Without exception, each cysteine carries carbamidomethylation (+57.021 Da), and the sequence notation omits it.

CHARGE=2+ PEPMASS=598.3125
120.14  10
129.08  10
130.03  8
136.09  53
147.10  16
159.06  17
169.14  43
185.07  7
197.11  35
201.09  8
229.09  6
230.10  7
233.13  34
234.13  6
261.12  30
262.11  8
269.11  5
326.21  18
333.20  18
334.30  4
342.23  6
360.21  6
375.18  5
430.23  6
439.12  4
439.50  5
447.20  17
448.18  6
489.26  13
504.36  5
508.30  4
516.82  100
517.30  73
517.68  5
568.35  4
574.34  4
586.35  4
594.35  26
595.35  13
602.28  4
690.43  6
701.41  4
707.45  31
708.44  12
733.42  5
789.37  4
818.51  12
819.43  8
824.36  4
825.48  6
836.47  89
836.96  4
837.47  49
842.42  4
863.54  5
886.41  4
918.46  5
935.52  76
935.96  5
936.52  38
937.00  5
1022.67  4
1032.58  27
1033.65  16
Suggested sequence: YPVELFNWK
Match probability: 99%
Alternative assignments: none in contention
Formula: C60H82N12O14 | Monoisotopic mass: 1194.6073 Da | Precursor mass error: +2.6 ppm | Explained intensity: 57% | Bond coverage: 8 of 8 | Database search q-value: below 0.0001 | Protein's organism: Nitrosopumilus maritimus | Observed mass: 1194.610 Da | Order taken from the database: none
Explained peaks: F immonium = 120.14 | y1-H2O = 129.08 | y1 = 147.10 | W immonium = 159.06 | a2 = 233.13 | b2 = 261.12 | y2 = 333.20 | b3-H2O = 342.23 | b3 = 360.21 | y3-NH3 = 430.23 | y3 = 447.20 | y3 13C = 448.18 | b4 = 489.26 | y8++ = 516.82 | a5 = 574.34 | y4 = 594.35 | y4 13C = 595.35 | b5 = 602.28 | y5-NH3 = 690.43 | y5 = 707.45 | y5 13C = 708.44 | y6-H2O = 818.51 | y6 = 836.47 | b7 = 863.54 | y7-NH3 = 918.46 | y7 = 935.52 | y8 = 1032.58 | y8 13C = 1033.65

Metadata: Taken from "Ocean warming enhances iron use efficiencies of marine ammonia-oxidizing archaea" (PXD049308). Sample from Nitrosopumilus maritimus SCM1. Recorded for this sample: strain: SCM1; material: whole cells; medium: trace metal clean medium with 1 mM ammonia. The digest was prepared with trypsin. For these measurements the instrument was Orbitrap Fusion. Fragment m/z values are accurate only to about 0.5.